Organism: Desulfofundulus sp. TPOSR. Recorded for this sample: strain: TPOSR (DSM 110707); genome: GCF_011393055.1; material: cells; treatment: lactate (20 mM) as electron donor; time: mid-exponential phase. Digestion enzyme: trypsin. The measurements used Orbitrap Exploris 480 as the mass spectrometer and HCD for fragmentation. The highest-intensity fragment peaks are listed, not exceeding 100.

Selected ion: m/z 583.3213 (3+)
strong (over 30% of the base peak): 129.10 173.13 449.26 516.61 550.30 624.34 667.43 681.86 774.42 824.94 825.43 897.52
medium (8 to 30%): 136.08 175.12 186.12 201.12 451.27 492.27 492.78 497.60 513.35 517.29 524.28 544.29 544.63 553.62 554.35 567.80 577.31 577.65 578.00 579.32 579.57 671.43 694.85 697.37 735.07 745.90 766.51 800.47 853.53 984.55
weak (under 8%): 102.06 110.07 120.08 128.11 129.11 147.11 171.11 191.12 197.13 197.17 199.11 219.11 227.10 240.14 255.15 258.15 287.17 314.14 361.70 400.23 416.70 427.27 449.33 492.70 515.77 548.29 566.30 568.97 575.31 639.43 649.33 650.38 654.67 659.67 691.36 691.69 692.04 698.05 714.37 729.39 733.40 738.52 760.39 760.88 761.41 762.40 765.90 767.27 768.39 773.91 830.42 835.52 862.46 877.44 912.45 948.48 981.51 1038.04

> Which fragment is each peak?
175.12 y1 +R, 451.27 y3 +IY, 566.30 y4 +D, 361.70 y5^2 +R, 524.28 y8^2 +PVE, 567.80 y9^2 +S, 624.34 y10^2 +L, 681.86 y11^2 +D, 745.90 y12^2 +K, 497.60 y12^3, 774.42 y13^2 +G, 516.61 y13^3, 824.94 y14^2 +T, 550.30 y14^3, 201.12 b2 +VT, 258.15 b3 +G, 897.52 b9, 449.26 b9^2, 649.33 b12^2 +ERD, 515.77 y8-NH3^2, 765.90 y13-NH3^2, 240.14 b3-H2O, 697.37 b13-NH3^2, 173.13 a2, 577.31 prec-H2O^3, 577.65 prec-NH3^3, 186.12 internal-GK, 197.13 internal-PV, 287.17 internal-TGK, 102.06 immonium E, 129.11 immonium R, 136.08 immonium Y

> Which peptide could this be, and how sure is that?
VTGKDLSPVERDIYR (prob. 99%)